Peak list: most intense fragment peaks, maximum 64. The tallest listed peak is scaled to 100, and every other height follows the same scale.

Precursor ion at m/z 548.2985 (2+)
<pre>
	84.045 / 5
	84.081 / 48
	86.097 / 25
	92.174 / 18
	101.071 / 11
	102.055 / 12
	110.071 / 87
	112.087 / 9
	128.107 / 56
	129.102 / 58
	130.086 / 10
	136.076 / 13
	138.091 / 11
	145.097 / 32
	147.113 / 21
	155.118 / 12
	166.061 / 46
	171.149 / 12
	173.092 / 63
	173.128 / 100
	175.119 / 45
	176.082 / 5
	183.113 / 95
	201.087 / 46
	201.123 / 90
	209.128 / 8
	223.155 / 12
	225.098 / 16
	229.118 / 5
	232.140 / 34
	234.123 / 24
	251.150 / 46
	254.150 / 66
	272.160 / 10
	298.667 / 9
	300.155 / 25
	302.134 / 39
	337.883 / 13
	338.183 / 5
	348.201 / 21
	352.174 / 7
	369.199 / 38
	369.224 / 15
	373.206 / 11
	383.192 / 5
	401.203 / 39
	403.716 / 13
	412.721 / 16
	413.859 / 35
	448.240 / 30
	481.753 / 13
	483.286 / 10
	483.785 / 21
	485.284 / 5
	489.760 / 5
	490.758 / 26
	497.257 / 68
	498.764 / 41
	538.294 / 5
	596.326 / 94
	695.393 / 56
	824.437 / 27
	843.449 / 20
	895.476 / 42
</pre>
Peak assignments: 175.119 y1 | 232.140 y2 | 369.199 y3 | 497.257 y4 | 596.326 y5 | 298.667 y5 2+ | 695.393 y6 | 348.201 y6 2+ | 824.437 y7 | 412.721 y7 2+ | 895.476 y8 | 448.240 y8 2+ | 498.764 y9 2+ | 201.123 b2 | 272.160 b3 | 401.203 b4 | 352.174 y3-NH3 | 403.716 y7-H2O 2+ | 489.760 y9-H2O 2+ | 183.113 b2-H2O | 254.150 b3-H2O | 383.192 b4-H2O | 173.128 a2 | 373.206 a4 | 145.097 internal-TA-CO | 173.092 internal-TA | 201.087 internal-AE | 229.118 internal-EV | 300.155 internal-AEV | 302.134 internal-TAE | 84.045 imm. E-H2O | 101.071 imm. Q | 102.055 imm. E | 110.071 imm. H | 112.087 imm. R-NH3
Rank 1: VTAEVVQHGR
Confidence in the match: 99%
Intensity explained: 68% | Bonds covered: 9 of 9 | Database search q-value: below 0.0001 | Protein's organism: Aliivibrio salmonicida | Observed mass: 1094.582 Da

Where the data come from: Source organism: Aliivibrio salmonicida LFI1238. Sample details: strain: LFI1238; medium: minimal medium with 1% beta-chitin as sole carbon source; time: mid-exponential phase. Protein digestion was performed with trypsin. Spectra were acquired by HCD fragmentation; the instrument was Q Exactive.